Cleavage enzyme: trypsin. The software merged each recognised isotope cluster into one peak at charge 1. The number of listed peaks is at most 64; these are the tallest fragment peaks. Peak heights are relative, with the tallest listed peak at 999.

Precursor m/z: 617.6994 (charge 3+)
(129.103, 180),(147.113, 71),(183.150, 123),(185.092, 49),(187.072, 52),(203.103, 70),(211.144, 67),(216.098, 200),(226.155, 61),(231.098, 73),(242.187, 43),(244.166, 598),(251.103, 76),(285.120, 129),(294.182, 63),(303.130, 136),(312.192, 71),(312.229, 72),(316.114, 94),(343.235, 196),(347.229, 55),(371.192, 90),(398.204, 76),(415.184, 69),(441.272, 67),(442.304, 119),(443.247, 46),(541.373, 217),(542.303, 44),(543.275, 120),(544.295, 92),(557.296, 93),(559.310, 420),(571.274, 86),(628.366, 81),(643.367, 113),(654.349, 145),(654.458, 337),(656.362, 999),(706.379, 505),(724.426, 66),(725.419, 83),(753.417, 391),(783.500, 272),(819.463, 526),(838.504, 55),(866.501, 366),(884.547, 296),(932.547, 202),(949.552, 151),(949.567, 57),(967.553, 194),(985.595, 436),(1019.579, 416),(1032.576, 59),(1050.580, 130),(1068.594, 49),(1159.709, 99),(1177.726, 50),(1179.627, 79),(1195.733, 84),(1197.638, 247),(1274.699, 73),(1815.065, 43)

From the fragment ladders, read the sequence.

Precursor record: m/z 617.6994 | charge 3+ | neutral mass 1850.076 Da.

y ions in order from the C-terminus, measured from water plus a proton (19.018):
y1 147.113: +128.095 = K
y2 244.166: +97.053 = P
y3 343.235: +99.069 = V
y4 442.304: +99.069 = V
y5 541.373: +99.069 = V
y6 654.458: +113.085 = L/I
y7 783.500: +129.042 = E
y8 884.547: +101.047 = T
y9 985.595: +101.048 = T
y11 1195.733: +210.138 = a gap that may be L/I + P (this step gives no order)
The last y ion falls 655.35 short of MH+, which corresponds to a gap, left open

b series, reading in from the N-terminus, initial value a proton (1.007):
b2 242.187: +241.180 = a gap that may be K + L/I (this step gives no order)
b(n) 557.296: +315.109 = a gap that may be E + W (this step gives no order)
b(n) 656.362: +99.066 = V
b(n) 753.417: +97.055 = P
b(n) 866.501: +113.084 = L/I
b(n) 967.553: +101.052 = T
b(n) 1068.594: +101.041 = T
b(n) 1197.638: +129.044 = E

Result: [241.180][315.109]VPLTTELVVVPK, incomplete where a mass is shown. I and L are not distinguished.

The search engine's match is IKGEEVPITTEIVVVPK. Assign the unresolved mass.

IK accounts for the 241.180 gap (calc. 241.179).
GEE accounts for the 315.109 gap (calc. 315.107).
Its calculated mass is 1850.076 Da, and the precursor gives 1850.076.

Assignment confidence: very high
Peak annotations:
129.10  y1-H2O
147.11  y1
183.15  int PI-CO
185.09  int TT-H2O
187.07  int GE
203.10  int TT
211.14  int PI
226.16  y2-H2O
231.10  int TE
242.19  b2
244.17  y2
294.18  int PIT-H2O
312.19  int PIT
312.23  int IVV
316.11  int GEE
343.24  y3
415.18  int GEEV
441.27  int EIVV
442.30  y4
541.37  y5
557.30  b5
628.37  a6
654.46  y6
656.36  b6
725.42  a7
753.42  b7
783.50  y7
838.50  a8
866.50  b8
884.55  y8
967.55  b9
985.60  y9
1050.58  b10-H2O
1068.59  b10
1177.73  y11-H2O
1179.63  b11-H2O
1195.73  y11
1197.64  b11